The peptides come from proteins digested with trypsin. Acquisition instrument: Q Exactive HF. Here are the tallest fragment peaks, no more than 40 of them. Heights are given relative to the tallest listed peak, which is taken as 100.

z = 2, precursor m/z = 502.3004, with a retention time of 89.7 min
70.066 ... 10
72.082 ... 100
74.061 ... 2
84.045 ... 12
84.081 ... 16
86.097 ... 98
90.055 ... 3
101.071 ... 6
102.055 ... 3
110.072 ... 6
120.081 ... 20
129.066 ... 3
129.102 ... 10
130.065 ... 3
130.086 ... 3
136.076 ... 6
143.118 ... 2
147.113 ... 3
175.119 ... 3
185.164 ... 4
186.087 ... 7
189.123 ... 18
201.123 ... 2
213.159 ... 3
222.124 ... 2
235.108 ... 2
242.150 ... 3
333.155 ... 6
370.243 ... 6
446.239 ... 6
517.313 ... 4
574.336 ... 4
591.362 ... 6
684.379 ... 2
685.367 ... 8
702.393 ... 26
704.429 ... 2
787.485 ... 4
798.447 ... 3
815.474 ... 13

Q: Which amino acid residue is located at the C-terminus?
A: A, that is, alanine.

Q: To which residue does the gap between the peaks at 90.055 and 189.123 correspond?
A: That is a gap of 99.068, so it matches valine (V) (residue mass 99.068).

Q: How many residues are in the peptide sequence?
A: Length: 9 residues.

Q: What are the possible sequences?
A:
1. KQLFGQIVA (0.99)

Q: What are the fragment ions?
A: 72.082: V immonium, 86.097: L/I immonium, 702.393: b6, 120.081: F immonium, 189.123: y2, 84.081: K-NH3 immonium, 815.474: b7, 84.045: Q-NH3 immonium, 685.367: b6-NH3, 186.087: internal GQ, 101.071: Q immonium, 333.155: internal FGQ, 370.243: b3, 446.239: internal QLFG, 185.164: internal IV-CO, 517.313: b4, 574.336: b5, 787.485: a7, 798.447: b7-NH3, 213.159: internal IV, 90.055: y1, 242.150: internal QL, 684.379: b6-H2O

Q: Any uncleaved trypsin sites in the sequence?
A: Yes, 1; the enzyme did not cut after K1.

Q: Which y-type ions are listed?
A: y1 and y2.